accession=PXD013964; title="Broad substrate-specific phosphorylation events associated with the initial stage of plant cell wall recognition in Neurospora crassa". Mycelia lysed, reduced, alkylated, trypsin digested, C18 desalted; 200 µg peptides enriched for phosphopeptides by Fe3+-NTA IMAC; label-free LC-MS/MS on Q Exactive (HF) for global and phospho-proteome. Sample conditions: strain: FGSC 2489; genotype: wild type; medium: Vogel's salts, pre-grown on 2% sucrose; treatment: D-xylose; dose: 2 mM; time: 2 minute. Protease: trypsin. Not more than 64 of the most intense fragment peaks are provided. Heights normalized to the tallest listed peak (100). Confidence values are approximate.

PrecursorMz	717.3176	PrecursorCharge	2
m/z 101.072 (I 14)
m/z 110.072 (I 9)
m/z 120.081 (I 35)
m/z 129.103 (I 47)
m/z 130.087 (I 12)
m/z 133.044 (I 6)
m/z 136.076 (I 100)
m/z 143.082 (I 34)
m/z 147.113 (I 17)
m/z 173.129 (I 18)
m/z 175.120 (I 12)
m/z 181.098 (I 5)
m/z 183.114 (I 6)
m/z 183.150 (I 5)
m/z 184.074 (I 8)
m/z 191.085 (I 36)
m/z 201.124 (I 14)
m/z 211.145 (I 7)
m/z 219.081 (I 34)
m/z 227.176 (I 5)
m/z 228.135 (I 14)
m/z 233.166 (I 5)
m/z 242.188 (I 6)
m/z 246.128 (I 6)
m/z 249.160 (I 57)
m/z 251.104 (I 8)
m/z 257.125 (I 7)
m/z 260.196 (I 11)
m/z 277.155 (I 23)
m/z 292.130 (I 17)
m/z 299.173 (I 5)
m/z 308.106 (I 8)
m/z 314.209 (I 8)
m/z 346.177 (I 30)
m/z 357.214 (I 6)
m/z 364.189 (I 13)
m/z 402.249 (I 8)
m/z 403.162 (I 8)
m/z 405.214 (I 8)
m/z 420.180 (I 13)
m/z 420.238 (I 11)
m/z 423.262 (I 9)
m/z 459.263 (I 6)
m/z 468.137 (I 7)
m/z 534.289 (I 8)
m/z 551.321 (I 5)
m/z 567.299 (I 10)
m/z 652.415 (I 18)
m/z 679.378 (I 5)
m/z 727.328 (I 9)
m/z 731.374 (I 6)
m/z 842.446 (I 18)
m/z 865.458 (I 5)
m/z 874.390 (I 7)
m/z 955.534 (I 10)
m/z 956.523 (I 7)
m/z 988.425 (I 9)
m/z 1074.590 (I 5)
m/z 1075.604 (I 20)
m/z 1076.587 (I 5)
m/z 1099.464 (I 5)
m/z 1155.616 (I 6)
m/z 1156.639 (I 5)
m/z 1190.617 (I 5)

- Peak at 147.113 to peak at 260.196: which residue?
  Difference 113.083, in line with leucine or isoleucine (L/I) (residue mass 113.084).

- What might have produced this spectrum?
  SMVQNFC[Carbamidomethyl]FC[Carbamidomethyl]IK
Posterior probability: 90%
Not ruled out: nothing close

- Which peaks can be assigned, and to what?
  * 101.072 = imm(Q)
* 120.081 = imm(F)
* 129.103 = y1-H2O
* 130.087 = y1-NH3
* 133.044 = imm(C(cam))
* 147.113 = y1
* 191.085 = a2
* 219.081 = b2
* 242.188 = y2-H2O
* 260.196 = y2
* 468.137 = internal C[Carbamidomethyl]FC[Carbamidomethyl]
* 567.299 = y4
* 727.328 = y5
* 874.390 = y6
* 988.425 = y7
* 1099.464 = y8-NH3

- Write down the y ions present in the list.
  y1, y2, y4, y5, y6 and y7.

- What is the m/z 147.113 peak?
  Peak at m/z 147.113, assigned y1: the last residue (K), charge 1+.

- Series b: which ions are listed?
  b2.

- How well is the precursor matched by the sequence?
  The m/z calculates to 717.3224, so the error is -6.6 ppm.